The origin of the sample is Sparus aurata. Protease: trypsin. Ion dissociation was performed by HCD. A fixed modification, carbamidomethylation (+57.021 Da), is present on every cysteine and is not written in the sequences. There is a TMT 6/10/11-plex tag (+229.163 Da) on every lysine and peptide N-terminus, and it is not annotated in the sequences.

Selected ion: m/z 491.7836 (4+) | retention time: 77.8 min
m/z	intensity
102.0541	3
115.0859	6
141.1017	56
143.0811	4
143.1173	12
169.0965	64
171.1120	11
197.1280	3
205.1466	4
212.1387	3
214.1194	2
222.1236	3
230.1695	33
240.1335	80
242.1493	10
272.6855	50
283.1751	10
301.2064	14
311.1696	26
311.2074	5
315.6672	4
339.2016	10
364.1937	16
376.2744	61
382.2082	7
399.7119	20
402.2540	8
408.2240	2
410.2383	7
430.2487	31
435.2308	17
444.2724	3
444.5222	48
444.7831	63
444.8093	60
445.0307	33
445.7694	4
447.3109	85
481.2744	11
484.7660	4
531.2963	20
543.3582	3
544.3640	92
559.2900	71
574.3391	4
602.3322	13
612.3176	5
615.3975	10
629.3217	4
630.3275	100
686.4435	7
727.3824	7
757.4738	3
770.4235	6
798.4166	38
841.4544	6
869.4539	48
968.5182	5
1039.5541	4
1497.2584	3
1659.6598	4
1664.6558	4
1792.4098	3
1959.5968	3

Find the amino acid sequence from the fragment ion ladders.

The precursor at m/z 491.7836, charge 4+, has a neutral mass of 1963.105 Da.

Start at 19.018 (water plus a proton) and follow the y series from the C-terminus:
y1 376.2744: +357.2566 = K(+229.16)
y2 447.3109: +71.0365 = A
y3 544.3640: +97.0531 = P
y4 615.3975: +71.0335 = A
y5 686.4435: +71.0460 = A
y6 757.4738: +71.0303 = A
Interval from the last y ion to the full peptide (MH+): 1206.64 = a gap, not read here

b series, read from the N-terminus, beginning at a proton (1.007):
b1 301.2064: +300.1991 = A with the terminal +229.16
b2 430.2487: +129.0423 = E
b3 559.2900: +129.0413 = E
b4 630.3275: +71.0375 = A
b5 727.3824: +97.0549 = P
b6 798.4166: +71.0342 = A
b7 869.4539: +71.0373 = A
b8 968.5182: +99.0643 = V
b9 1039.5541: +71.0359 = A

Joining the ladders at b 1039.5541 and y 757.4738: 168.09 = a gap that fits A + P (order open)

Putting the steps together: AEEAPAAVA{168.09}AAAPAK. This is not a full sequence.

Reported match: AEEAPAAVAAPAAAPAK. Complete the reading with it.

Gap 168.09 -> AP (168.090)
The peptide's calculated mass is 1963.114 Da.

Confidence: 0.99
Explained peaks:
- 630.3275: b4+
- 544.3640: y3+
- 447.3109: y2+
- 240.1335: internal APA
- 559.2900: b3+
- 169.0965: internal AP
- 376.2744: y1+
- 141.1017: internal AP-CO
- 272.6855: y3++
- 869.4539: b7+
- 798.4166: b6+
- 230.1695: tag ion
- 430.2487: b2+
- 311.1696: internal APAA
- 531.2963: a3+
- 301.2064: b1+
- 602.3322: a4+
- 143.1173: internal AV-CO
- 171.1120: internal AV
- 481.2744: internal PAAVAA
- 339.2016: internal PAAV
- 242.1493: internal AAV
- 615.3975: y4+
- 402.2540: a2+
- 686.4435: y5+
- 410.2383: internal PAAVA
- 727.3824: b5+
- 770.4235: a6+
- 115.0859: internal AA-CO
- 841.4544: a7+
- 968.5182: b8+
- 612.3176: b4-H2O+
- 143.0811: internal AA
- 1039.5541: b9+
- 102.0541: imm(E)
- 757.4738: y6+
- 214.1194: internal AAA
- 408.2240: internal PAAAP